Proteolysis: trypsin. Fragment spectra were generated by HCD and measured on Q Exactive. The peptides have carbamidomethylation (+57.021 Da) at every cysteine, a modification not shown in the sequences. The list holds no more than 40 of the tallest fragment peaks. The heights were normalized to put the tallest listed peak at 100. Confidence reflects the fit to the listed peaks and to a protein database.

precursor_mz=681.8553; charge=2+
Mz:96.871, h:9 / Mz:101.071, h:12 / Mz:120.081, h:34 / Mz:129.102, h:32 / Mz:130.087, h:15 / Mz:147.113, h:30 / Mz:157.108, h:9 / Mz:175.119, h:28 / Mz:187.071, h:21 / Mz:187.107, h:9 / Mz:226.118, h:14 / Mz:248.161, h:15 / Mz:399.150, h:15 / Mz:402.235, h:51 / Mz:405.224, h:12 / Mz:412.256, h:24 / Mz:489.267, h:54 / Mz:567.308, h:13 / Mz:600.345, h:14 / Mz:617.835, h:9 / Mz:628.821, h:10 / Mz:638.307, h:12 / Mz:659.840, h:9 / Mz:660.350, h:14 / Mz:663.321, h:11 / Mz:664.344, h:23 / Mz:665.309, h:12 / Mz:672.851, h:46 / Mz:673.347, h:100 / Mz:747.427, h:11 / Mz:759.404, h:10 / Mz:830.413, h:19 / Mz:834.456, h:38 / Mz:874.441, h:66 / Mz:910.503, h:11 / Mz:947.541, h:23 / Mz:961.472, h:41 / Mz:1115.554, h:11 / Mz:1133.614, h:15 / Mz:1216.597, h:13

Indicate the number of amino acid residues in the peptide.
Number of residues: 13.

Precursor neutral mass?
By the relation M = (m/z − 1.00728) × 2, M is 1361.696 Da.

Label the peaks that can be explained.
{"147.113": "y1 +K", "248.161": "y2 +T", "402.235": "y4 +PG", "489.267": "y5 +S", "405.224": "b3 +RTF", "660.350": "b6 +PGT", "874.441": "b8 +VD", "961.472": "b9 +S", "1115.554": "b11 +PG", "1216.597": "b12 +T", "129.102": "y1-H2O", "130.087": "y1-NH3", "672.851": "parent-H2O++", "673.347": "parent-NH3++", "120.081": "imm. F"}

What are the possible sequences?
RTFPGTVDSPGTK 0.99

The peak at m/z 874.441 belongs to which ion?
The ion b8 accounts for m/z 874.441: the first 8 residues (RTFPGTVD), charge 1+.

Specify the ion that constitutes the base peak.
The peak at m/z 673.347 is parent-NH3++: the whole peptide after loss of ammonia.

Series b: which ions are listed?
b3, b6, b8, b9, b11 and b12.

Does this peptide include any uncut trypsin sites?
Missed cleavages: 1; C-terminal to R1.